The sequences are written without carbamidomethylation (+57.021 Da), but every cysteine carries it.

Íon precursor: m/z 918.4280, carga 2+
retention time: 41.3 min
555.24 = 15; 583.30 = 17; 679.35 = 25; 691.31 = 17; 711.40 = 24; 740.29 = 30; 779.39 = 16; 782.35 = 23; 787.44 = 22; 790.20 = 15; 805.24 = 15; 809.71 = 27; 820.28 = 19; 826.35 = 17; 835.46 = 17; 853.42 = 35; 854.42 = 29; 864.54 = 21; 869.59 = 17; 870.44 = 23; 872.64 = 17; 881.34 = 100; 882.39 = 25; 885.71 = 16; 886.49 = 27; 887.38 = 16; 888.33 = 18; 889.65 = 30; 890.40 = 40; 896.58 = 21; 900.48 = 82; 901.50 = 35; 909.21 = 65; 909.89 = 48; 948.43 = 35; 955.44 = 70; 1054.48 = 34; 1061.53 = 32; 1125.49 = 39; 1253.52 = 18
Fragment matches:
* 691.31 = y6
* 820.28 = y7 +E
* 948.43 = y8 +Q
* 1061.53 = y9 +I
* 888.33 = b8
* 870.44 = b8-H2O
* 909.21 = precursor-H2O 2+
Call: ENESDSLIQELETSNK (highly likely, 90%)
Modifications: none | Elemental formula: C74H122N20O34 | Mass error: -1.0 ppm | Intensity explained: 18% | Bond coverage: 4 of 15 | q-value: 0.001

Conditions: Conditions of this sample: run type: standard; material: synthetic tryptic peptide pool. The fragmentation method was CID, and the measurements were made on Orbitrap Fusion ETD. MS2 resolution: low (0.5 m/z tolerance). Material: synthetic peptides.